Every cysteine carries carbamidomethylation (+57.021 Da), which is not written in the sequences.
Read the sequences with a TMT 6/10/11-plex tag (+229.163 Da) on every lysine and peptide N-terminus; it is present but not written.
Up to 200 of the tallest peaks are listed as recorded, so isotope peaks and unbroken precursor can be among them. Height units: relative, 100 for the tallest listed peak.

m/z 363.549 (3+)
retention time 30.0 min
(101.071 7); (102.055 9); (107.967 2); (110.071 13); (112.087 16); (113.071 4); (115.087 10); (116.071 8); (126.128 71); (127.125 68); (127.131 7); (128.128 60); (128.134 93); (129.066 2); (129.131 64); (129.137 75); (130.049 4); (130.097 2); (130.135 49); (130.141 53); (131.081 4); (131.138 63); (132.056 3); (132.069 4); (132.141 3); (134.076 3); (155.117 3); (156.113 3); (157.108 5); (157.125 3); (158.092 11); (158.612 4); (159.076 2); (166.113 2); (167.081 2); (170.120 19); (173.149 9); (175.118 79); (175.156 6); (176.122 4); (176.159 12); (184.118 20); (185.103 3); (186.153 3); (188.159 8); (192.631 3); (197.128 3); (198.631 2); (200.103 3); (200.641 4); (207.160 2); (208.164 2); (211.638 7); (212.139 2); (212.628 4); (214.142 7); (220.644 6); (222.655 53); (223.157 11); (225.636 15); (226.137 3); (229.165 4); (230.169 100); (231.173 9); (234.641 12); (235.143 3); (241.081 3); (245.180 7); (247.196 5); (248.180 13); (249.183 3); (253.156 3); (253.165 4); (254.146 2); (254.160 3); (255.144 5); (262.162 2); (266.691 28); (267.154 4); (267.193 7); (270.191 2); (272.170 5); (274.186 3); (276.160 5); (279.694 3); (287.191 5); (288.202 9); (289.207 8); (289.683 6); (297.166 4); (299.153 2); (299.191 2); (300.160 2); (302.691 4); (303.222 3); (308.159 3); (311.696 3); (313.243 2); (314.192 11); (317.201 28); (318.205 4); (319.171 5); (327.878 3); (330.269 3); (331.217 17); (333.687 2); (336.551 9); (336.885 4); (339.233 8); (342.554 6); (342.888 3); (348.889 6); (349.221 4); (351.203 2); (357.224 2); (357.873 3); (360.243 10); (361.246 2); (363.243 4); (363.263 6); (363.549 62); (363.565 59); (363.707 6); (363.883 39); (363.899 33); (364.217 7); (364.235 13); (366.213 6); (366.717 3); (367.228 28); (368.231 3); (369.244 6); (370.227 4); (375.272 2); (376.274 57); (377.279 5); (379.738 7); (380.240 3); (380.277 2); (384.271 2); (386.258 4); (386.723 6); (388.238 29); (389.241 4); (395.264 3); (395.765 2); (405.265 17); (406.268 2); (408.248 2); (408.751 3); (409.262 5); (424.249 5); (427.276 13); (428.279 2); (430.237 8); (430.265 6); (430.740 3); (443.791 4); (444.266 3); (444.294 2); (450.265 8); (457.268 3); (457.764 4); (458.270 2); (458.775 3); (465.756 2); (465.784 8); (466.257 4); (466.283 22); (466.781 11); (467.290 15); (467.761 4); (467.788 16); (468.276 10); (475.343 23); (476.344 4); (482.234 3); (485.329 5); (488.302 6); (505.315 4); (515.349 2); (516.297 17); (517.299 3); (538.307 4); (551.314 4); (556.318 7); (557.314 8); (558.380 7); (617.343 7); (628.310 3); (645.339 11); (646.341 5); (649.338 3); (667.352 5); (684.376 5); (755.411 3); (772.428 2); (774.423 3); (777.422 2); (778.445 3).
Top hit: SAQELRR
Reliability: confident, 99%
Formula: C42[13C]4H82N15[15N]O14; Calculated mass: 1087.6301 Da; Matched intensity: 57%; Cleavages seen: 6 of 6; Taxon: Mus musculus; Observed mass: 1087.625 Da
Peaks accounted for:
m/z 101.07: immonium Q
m/z 102.06: immonium E
m/z 112.09: immonium R-17
m/z 126.13: reporter ion
m/z 127.13: reporter ion
m/z 127.13: reporter ion
m/z 128.13: reporter ion
m/z 128.13: reporter ion
m/z 129.13: reporter ion
m/z 129.14: reporter ion
m/z 130.14: reporter ion
m/z 130.14: reporter ion
m/z 131.14: reporter ion
m/z 132.14: reporter ion+i
m/z 157.11: y1-18
m/z 158.09: y1-17
m/z 166.11: y2(2+)
m/z 175.12: y1
m/z 176.12: y1+i
m/z 214.14: y3-17(2+)
m/z 222.66: y3(2+)
m/z 223.16: y3(2+)+i
m/z 230.17: tag ion
m/z 231.17: tag ion+i
m/z 314.19: y2-17
m/z 317.20: b1
m/z 318.21: b1+i
m/z 331.22: y2
m/z 351.20: y5(2+)
m/z 357.87: precursor-17(3+)
m/z 360.24: a2
m/z 361.25: a2+i
m/z 363.55: precursor(3+)
m/z 363.88: precursor(3+)+i
m/z 364.22: precursor(3+)+2i
m/z 370.23: b2-18
m/z 386.72: y6(2+)
m/z 388.24: b2
m/z 389.24: b2+i
m/z 427.28: y3-17
m/z 428.28: y3-17+i
m/z 457.76: b6(2+)
m/z 458.27: b6(2+)+i
m/z 488.30: a3
m/z 516.30: b3
m/z 517.30: b3+i
m/z 556.32: y4-17
m/z 617.34: a4
m/z 628.31: b4-17
m/z 645.34: b4
m/z 646.34: b4+i
m/z 684.38: y5-17
m/z 755.41: y6-17

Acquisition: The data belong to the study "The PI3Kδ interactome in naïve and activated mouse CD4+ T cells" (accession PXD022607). The sample derives from Mus musculus. Affinity purification of biotin-tagged PI3K p110δ from primary mouse CD4+ T cells, compared with control purifications from BirA-only mice, identifies the p110δ interactome. Purifications from unstimulated and TCR-stimulated cells were compared, and the interactome of naïve CD4+ T cells was compared with that of IL-2-expanded T cell blasts. Three independent experiments were TMT10plex-labelled and pooled. Sample conditions: material: CD4+ T cell blasts; extract: streptavidin affinity purification; mixed: p110δ-AviTag vs control pull-down, unstimulated vs TCR-stimulated. Protease for the digest: trypsin. The instrument was Q Exactive Plus, and the fragmentation method was HCD.